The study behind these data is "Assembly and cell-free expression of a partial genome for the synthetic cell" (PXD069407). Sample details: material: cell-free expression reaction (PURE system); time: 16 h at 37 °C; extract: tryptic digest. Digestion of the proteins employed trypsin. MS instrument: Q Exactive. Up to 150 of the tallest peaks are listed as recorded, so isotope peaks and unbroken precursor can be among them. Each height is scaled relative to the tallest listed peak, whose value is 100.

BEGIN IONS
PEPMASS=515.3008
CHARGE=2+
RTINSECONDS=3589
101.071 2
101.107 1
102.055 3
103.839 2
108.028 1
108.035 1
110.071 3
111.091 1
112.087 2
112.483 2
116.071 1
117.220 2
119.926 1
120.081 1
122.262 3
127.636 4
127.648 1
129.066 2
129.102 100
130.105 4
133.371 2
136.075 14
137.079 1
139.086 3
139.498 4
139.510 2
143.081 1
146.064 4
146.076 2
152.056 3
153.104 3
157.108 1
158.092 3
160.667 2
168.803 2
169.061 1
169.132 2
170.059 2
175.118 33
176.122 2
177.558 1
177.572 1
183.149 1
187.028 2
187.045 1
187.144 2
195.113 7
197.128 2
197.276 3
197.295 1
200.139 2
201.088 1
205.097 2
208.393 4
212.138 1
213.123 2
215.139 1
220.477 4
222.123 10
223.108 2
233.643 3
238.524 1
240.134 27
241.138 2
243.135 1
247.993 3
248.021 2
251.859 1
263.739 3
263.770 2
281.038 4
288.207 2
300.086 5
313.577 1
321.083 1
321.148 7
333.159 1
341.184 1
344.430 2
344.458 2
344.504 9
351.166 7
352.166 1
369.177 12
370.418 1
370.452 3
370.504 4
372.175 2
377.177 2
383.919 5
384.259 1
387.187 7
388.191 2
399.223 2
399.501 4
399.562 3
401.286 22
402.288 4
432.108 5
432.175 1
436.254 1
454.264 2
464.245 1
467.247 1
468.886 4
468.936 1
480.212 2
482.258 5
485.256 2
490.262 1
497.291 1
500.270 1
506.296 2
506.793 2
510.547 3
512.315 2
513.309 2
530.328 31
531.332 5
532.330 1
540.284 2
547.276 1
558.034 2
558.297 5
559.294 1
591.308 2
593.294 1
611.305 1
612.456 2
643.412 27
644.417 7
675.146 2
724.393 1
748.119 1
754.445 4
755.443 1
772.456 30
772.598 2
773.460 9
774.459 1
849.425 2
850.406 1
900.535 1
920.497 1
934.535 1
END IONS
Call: EKELELIR (very high, 99%)
Elemental formula: C45H80N12O15
Error: +0.4 ppm
Matched intensity: 41%
Bonds covered: 5 of 7
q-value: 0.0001
Observed mass: 1028.587 Da
Peaks accounted for:
175.12 → y1
530.33 → y4
772.46 → y6
643.41 → y5
240.13 → b2-18
401.29 → y3
369.18 → b3-18
773.46 → y6 13C
387.19 → b3
644.42 → y5 13C
531.33 → y4 13C
482.26 → b4-18
754.45 → y6-18
402.29 → y3 13C
102.06 → a1
158.09 → y1-17
241.14 → b2-18 13C
506.30 → prec-18(2+)
112.09 → Imm-R-17
512.32 → y4-18
372.18 → internal ELE
176.12 → y1 13C
485.26 → internal ELEL
506.79 → prec-18(2+) 13C
388.19 → b3 13C
384.26 → y3-17
755.44 → y6-18 13C
101.11 → Imm-K
157.11 → y1-18
500.27 → b4
611.31 → b5-18
774.46 → y6 13C2